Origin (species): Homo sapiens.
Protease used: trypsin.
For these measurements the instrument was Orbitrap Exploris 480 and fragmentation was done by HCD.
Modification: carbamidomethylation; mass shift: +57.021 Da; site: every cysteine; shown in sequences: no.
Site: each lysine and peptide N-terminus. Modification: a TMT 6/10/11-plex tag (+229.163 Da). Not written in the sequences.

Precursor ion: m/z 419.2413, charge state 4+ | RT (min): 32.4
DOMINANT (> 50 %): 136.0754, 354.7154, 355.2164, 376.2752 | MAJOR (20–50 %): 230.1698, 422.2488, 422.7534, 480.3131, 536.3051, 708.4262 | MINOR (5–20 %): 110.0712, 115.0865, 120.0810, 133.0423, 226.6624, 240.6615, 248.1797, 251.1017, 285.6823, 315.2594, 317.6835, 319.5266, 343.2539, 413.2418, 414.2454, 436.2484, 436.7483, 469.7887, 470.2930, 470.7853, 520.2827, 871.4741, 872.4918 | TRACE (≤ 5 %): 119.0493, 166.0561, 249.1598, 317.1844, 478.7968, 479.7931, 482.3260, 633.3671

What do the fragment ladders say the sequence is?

The neutral mass of the precursor (m/z 419.2413, 4+) is 1672.936 Da.

y ladder, starting at 19.018 for water plus a proton, read from the C-terminus:
y1 376.2752: +357.2574 = K(+229.16)
y2 536.3051: +160.0299 = C(+57.02)
y3 633.3671: +97.0620 = P
From the end of the y ladder to the whole peptide (MH+): 1040.58 = a gap, not read here

b series, reading in from the N-terminus, initial value a proton (1.007):
b1 343.2539: +342.2466 = L/I with the terminal +229.16
b2 480.3131: +137.0592 = H
b4 708.4262: +228.1131 = a gap consistent with D + L/I, or E + V, or M + P
b5 871.4741: +163.0479 = Y

Given the precursor mass, the b ion at 871.4741 and the y ion at 633.3671 break bonds that are 170.11 apart: a gap consistent with A + V, or G + L/I

Partial sequence: LH<228.1131>Y<170.11>PCK. L = Leu or Ile.

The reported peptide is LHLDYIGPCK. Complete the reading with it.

LD accounts for the 228.1131 gap (calc. 228.111).
IG accounts for the 170.11 gap (calc. 170.106).
Its calculated mass is 1672.938 Da, and the precursor gives 1672.936.

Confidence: near certain, 99%
Identified fragments: 376.2752 (y1); 536.3051 (y2); 633.3671 (y3); 317.1844 (y3²⁺); 343.2539 (b1); 480.3131 (b2); 240.6615 (b2²⁺); 708.4262 (b4); 354.7154 (b4²⁺); 871.4741 (b5); 436.2484 (b5²⁺); 315.2594 (a1); 110.0712 (Imm-H); 133.0423 (Imm-C(cam)); 136.0754 (Imm-Y); 230.1698 (cleaved tag)